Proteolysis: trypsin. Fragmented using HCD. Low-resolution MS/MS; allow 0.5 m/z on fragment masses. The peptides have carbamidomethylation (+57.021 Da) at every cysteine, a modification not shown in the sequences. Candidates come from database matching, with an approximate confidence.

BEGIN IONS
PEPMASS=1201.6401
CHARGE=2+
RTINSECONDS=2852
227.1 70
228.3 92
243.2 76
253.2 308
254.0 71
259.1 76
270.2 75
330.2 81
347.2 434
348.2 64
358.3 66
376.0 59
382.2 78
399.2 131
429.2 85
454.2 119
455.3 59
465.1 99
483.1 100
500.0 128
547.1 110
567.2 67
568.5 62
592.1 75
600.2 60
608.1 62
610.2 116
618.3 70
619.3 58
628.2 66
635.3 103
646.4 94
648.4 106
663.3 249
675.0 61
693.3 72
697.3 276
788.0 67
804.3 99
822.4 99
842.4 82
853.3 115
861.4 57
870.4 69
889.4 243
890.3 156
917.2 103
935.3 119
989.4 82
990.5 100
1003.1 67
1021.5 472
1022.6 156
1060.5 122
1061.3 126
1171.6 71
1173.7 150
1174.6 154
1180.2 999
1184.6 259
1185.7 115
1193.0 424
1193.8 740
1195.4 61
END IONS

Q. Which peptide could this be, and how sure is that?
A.
1) IRETYPELNIIAGNVATAEATR, 0.99

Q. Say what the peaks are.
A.
347.2: y3
547.1: y5
648.4: y6
989.4: y10
1060.5: y11
1173.7: y12
870.4: y17++
270.2: b2
399.2: b3
500.0: b4
663.3: b5
889.4: b7
842.4: b15++
259.1: y2-NH3
330.2: y3-NH3
253.2: b2-NH3
382.2: b3-NH3
483.1: b4-NH3
646.4: b5-NH3
635.3: a5
861.4: a7
1193.0: precursor-H2O++
890.3: b7 isotope

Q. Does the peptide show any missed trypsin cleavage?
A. Yes, 1: after R2.

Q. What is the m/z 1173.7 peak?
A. Ion: y12. m/z: 1173.7. Corresponds to the last 12 residues (IAGNVATAEATR), charge 1+.

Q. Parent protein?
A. Inosine-5'-monophosphate dehydrogenase (guaB, P21879), residues 267 to 288.